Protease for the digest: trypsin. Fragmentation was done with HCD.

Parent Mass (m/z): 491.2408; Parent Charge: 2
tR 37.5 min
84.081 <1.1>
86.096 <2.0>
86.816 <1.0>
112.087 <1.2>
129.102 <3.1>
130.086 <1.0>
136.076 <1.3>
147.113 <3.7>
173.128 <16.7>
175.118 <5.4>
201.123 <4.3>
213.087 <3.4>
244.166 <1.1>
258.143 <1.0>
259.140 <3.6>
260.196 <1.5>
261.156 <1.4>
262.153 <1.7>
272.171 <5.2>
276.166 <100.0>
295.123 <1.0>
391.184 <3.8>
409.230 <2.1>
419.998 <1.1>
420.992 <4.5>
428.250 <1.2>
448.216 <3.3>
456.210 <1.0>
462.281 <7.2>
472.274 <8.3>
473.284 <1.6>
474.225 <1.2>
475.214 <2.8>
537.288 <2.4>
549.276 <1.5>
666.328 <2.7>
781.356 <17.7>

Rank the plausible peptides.
SIDEQHPR
Reliability: very strong, 99%
Also possible: none close

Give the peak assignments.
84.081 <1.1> none
86.096 <2.0> imm L/I
86.816 <1.0> none
112.087 <1.2> imm R-NH3
129.102 <3.1> none
130.086 <1.0> none
136.076 <1.3> none
147.113 <3.7> none
173.128 <16.7> a2
175.118 <5.4> y1
201.123 <4.3> b2
213.087 <3.4> none
244.166 <1.1> none
258.143 <1.0> none
259.140 <3.6> none
260.196 <1.5> none
261.156 <1.4> none
262.153 <1.7> none
272.171 <5.2> y2
276.166 <100.0> none
295.123 <1.0> none
391.184 <3.8> y6^2
409.230 <2.1> y3
419.998 <1.1> none
420.992 <4.5> none
428.250 <1.2> none
448.216 <3.3> none
456.210 <1.0> none
462.281 <7.2> none
472.274 <8.3> none
473.284 <1.6> none
474.225 <1.2> none
475.214 <2.8> none
537.288 <2.4> y4
549.276 <1.5> none
666.328 <2.7> y5
781.356 <17.7> y6